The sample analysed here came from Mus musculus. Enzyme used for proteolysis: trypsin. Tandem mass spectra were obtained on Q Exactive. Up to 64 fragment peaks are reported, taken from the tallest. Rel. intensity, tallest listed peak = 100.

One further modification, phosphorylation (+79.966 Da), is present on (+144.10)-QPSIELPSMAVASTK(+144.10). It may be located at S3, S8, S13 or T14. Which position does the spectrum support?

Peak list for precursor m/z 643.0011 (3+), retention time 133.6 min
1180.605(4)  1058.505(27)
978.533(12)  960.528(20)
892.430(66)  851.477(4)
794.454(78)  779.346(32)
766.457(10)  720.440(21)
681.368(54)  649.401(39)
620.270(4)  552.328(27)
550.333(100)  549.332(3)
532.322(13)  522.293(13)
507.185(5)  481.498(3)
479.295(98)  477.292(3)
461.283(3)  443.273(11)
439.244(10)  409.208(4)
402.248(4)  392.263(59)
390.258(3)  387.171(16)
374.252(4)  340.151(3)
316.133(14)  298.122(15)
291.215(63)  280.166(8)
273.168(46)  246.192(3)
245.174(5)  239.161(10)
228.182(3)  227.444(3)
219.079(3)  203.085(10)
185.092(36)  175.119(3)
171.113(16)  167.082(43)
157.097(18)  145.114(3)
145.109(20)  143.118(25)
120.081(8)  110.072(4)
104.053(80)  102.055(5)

The modification must be on S3, not on S8, to fit b5+ at 779.346 and b6+ at 892.430. With the modification on S3 there is a fit to y3+ at 479.295, y4+ at 550.333 and b6+ at 892.430; with it on S13 there is not. For y3+ at 479.295, y4+ at 550.333 and b6+ at 892.430, S3 gives a match and placement on T14 gives none. The modification sits at S3, so the peptide is (+144.10)-QPS(+79.97)IELPSMAVASTK(+144.10).

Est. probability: 99%
Peak labels: imm. E 102.055, imm. M 104.053, int(AV-CO) 143.118, cleaved tag 145.109, int(PS-CO) 157.097, int(PS-H2O) 167.082, int(AV) 171.113, int(PS) 185.092, int(MA) 203.085, int(SM) 219.079, a1+ 245.174, b1+ 273.168, y1+ 291.215, int(PSM-H2O) 298.122, int(PSM) 316.133, y2-H2O+ 374.252, int(PSMA) 387.171, y2+ 392.263, b3-H3PO4+ 439.244, y3-H2O+ 461.283, y3+ 479.295, int(PS(+79.97)IE) 507.185, y4-H2O+ 532.322, y4+ 550.333, b4-H3PO4+ 552.328, int(PS(+79.97)IEL) 620.270, y5+ 649.401, b5-H3PO4+ 681.368, y6+ 720.440, b5+ 779.346, b6-H3PO4+ 794.454, y7+ 851.477, b6+ 892.430, b8-H3PO4+ 978.533, b8-H2O+ 1058.505